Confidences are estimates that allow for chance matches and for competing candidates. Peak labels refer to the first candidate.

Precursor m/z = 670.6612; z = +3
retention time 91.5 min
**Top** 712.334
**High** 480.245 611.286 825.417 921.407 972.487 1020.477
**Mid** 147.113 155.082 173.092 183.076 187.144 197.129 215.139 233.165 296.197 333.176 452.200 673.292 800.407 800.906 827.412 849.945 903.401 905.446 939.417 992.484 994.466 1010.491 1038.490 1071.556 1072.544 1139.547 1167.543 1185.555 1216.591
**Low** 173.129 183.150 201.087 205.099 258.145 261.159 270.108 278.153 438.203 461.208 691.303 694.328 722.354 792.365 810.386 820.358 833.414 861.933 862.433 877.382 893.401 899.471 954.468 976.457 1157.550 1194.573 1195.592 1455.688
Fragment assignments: no assignments
Suggested sequence: unassigned
Measured neutral mass: 2008.962 Da

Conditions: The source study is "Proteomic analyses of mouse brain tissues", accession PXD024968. The biological material was derived from Mus musculus. The digest was prepared with trypsin. Fragment spectra were generated by HCD and measured on Q Exactive HF.